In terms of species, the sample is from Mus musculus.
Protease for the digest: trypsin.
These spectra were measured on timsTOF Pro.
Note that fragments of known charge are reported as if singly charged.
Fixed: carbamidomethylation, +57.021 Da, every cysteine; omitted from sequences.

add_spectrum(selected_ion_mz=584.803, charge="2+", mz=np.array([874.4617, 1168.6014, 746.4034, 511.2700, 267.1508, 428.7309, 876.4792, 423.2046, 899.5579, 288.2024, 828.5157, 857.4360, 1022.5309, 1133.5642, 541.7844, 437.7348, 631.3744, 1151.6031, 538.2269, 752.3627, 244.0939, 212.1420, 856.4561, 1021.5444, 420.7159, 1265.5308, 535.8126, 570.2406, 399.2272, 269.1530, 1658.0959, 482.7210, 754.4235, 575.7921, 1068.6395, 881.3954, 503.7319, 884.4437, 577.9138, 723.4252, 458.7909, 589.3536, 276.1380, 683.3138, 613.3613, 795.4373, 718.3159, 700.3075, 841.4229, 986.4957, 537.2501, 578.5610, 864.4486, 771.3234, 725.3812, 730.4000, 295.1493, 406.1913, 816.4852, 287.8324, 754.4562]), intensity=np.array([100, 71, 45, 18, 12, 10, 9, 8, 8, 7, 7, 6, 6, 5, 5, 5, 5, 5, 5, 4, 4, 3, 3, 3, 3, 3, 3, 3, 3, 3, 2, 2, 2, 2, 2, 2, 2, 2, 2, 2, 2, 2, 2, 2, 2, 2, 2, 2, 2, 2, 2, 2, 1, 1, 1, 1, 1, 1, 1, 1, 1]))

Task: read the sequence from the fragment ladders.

Neutral precursor mass: 1167.591 Da, from m/z 584.803 at charge 2+.

Series: y; read from: C-terminus; start: water plus a proton (19.018):
y2 288.2024: +269.1846 = possibly L/I + R
y ion 631.3744: +343.1720 = a stretch that the mass alone does not identify
y ion 746.4034: +115.0290 = D
y ion 874.4617: +128.0583 = Q
y ion 1021.5444: +147.0827 = F
Final y -> MH+: 147.05 = F

b ions in order from the N-terminus, measured from a proton (1.007):
b2 295.1493: +294.1420 = possibly F + F
b3 423.2046: +128.0553 = Q
b4 538.2269: +115.0223 = D
b ion 752.3627: +214.1358 = possibly L/I + T
b ion 881.3954: +129.0327 = E
Last b -> MH+ - H2O (whole peptide): 269.19 = possibly L/I + R

Partial sequence: FFQD(214.1358 Da)E(269.1846 Da).

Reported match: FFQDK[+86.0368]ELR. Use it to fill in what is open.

214.1358 Da is K[+86.0368], whose residues add up to 214.132.
269.1846 Da is LR, whose residues add up to 269.185.
Peptide mass: 1167.592 Da (calculated).

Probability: 90%
What each peak is: 244.0939 (internal QD) | 267.1508 (a2) | 288.2024 (y2) | 295.1493 (b2) | 399.2272 (y3-H2O) | 423.2046 (b3) | 428.7309 (y6-H2O²⁺) | 437.7348 (y6²⁺) | 511.2700 (y7²⁺) | 538.2269 (b4) | 575.7921 (precursor-H2O²⁺) | 613.3613 (y4-H2O) | 631.3744 (y4) | 746.4034 (y5) | 752.3627 (b5) | 856.4561 (y6-H2O) | 857.4360 (y6-NH3) | 874.4617 (y6) | 881.3954 (b6) | 1021.5444 (y7) | 1168.6014 (precursor)